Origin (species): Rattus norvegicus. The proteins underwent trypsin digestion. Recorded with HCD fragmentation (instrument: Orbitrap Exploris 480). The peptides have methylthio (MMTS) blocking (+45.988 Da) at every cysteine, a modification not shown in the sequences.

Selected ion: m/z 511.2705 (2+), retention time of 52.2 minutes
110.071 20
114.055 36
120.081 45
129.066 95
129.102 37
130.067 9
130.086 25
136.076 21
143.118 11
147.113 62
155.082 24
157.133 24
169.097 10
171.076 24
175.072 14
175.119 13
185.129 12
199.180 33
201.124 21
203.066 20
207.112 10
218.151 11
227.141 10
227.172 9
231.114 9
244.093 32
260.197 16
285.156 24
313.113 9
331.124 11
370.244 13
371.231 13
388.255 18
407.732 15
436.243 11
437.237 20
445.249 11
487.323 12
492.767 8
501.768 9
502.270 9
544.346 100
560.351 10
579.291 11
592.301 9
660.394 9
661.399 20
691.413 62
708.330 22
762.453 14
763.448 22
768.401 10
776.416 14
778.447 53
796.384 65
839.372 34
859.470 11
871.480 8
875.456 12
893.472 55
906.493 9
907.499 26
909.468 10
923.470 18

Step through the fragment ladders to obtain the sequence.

The precursor is at m/z 511.2705, its charge is 2+, and its neutral mass is 1020.526 Da.

y-ion ladder, read starting at the C-terminus, from H2O plus a proton (19.018):
y1 147.113: +128.095 = K
y2 260.197: +113.084 = L/I
y3 388.255: +128.058 = Q
y4 487.323: +99.068 = V
y5 544.346: +57.023 = G
y6 691.413: +147.067 = F
y7 778.447: +87.034 = S
y8 893.472: +115.025 = D
Last y -> MH+ (whole peptide): 128.06 = a gap consistent with Q, or A + G

b series | from N-terminus | start H+ (1.007):
b ion 129.066: +128.059 = a gap consistent with Q, or A + G
b ion 244.093: +115.027 = D
b ion 331.124: +87.031 = S

Partial sequence: [128.059 Da]DSFGVQLK. Mass does not tell L from I, so L stands for either.

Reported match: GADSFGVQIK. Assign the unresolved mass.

GA accounts for the 128.059 gap (calc. 128.059).
The peptide's calculated mass is 1020.524 Da.

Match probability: 0.99
Assigned peaks: y1 (147.11); y2 (260.20); y3 (388.26); y4 (487.32); y5 (544.35); y6 (691.41); y7 (778.45); y8 (893.47); b2 (129.07); b3 (244.09); b4 (331.12); y1-H2O (129.10); y1-NH3 (130.09); y3-H2O (370.24); y3-NH3 (371.23); y8-H2O (875.46); b4-H2O (313.11); DS-CO internal (175.07); DS internal (203.07); GVQ internal (285.16); Imm-F (120.08)